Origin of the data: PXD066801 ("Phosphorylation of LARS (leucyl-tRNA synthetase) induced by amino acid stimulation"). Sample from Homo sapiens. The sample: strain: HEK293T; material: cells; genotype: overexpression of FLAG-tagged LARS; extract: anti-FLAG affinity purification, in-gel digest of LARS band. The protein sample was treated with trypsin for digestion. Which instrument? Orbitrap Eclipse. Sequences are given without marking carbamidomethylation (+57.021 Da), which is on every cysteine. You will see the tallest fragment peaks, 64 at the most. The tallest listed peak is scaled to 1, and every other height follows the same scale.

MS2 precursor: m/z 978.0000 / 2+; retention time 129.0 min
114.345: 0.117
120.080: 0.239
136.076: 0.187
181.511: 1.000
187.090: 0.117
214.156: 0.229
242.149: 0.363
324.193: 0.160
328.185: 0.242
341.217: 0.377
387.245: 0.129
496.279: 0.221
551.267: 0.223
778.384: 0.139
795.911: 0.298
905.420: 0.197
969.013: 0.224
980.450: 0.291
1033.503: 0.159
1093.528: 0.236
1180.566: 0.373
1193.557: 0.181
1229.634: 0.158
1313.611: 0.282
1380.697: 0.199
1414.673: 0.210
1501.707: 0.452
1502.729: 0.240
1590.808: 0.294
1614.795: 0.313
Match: QLVLSTGYLSDNIFTHF
Estimated confidence: 0.99
Alternatives: nothing close
PTMs: none | Monoisotopic mass: 1953.9836 Da | Precursor error: +0.9 ppm | Share of listed intensity explained: 50% | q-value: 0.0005 | From protein: Mitochondrial dicarboxylate carrier (SLC25A10, Q9UBX3) | Protein positions: 187-203 | Species: Homo sapiens | Termini: one end was not made by the enzyme
Labelled peaks:
y4	551.267
y6 +NI	778.384
y8 +SD	980.450
y9 +L	1093.528
y11 +GY	1313.611
y12 +T	1414.673
y13 +S	1501.707
y14 +L	1614.795
b2 +QL	242.149
b3 +V	341.217
b3-NH3	324.193
a2	214.156
parent-H2O++	969.013
imm F	120.080
imm Y	136.076